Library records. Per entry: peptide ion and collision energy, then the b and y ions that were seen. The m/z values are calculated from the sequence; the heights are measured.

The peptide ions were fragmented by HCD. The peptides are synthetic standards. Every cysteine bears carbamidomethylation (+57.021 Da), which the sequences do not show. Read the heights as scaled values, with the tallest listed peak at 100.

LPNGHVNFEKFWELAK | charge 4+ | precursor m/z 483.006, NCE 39
```text
ion 147.113: 100 y1
ion 211.144: 9 b2
ion 218.150: 94 y2
ion 260.137: 4 b5(2+)
ion 331.234: 67 y3
ion 397.216: 3 y6(2+)
ion 460.277: 43 y4
ion 516.605: 2 y12(3+)
ion 519.267: 11 b5
ion 525.785: 4 y8(2+)
ion 535.612: 2 y13(3+)
ion 573.626: 3 y14(3+)
ion 599.319: 7 y9(2+)
ion 618.336: 2 b6
ion 642.330: 3 b11(2+)
ion 646.356: 67 y5
ion 656.340: 11 y10(2+)
ion 705.874: 6 y11(2+)
ion 774.404: 6 y12(2+)
ion 793.424: 56 y6
ion 802.915: 2 y13(2+)
ion 859.936: 3 y14(2+)
ion 921.519: 26 y7
ion 1008.490: 3 b9
ion 1050.562: 11 y8
ion 1197.630: 5 y9
ion 1311.673: 8 y10
ion 1410.742: 4 y11
```

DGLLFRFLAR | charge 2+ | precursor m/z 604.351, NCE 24
```text
ion 175.119: 6 y1
ion 246.156: 1 y2
ion 286.140: 4 b3
ion 399.224: 2 b4
ion 506.309: 2 y4
ion 546.837: 100 y9(2+)
ion 962.546: 1 b8
ion 1033.583: 6 b9
```

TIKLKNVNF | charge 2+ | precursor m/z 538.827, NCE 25
```text
ion 166.086: 12 y1
ion 215.139: 43 b2
ion 280.129: 25 y2
ion 343.234: 6 b3
ion 379.198: 3 y3
ion 399.266: 4 b7(2+)
ion 431.761: 100 y7(2+)
ion 456.287: 28 b8(2+)
ion 488.303: 8 y8(2+)
ion 493.241: 3 y4
ion 584.413: 6 b5
ion 621.336: 18 y5
ion 698.456: 8 b6
ion 734.420: 41 y6
ion 797.524: 25 b7
ion 862.515: 94 y7
ion 911.567: 7 b8
```

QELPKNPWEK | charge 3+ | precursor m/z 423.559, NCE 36
```text
ion 147.113: 47 y1
ion 258.108: 11 b2
ion 276.155: 38 y2
ion 280.147: 27 y4(2+)
ion 371.193: 8 b3
ion 401.216: 6 y6(2+)
ion 449.743: 20 y7(2+)
ion 462.235: 47 y3
ion 559.287: 100 y4
ion 596.340: 2 b5
ion 673.330: 37 y5
ion 801.425: 17 y6
ion 898.478: 12 y7
```

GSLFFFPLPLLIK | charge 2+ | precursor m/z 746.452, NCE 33
```text
ion 147.113: 11 y1
ion 258.145: 23 b3
ion 260.197: 13 y2
ion 373.281: 9 y3
ion 397.281: 9 y7(2+)
ion 405.213: 9 b4
ion 552.282: 6 b5
ion 583.418: 82 y5
ion 696.502: 7 y6
ion 793.555: 100 y7
ion 940.623: 66 y8
ion 1087.691: 35 y9
ion 1234.760: 9 y10
```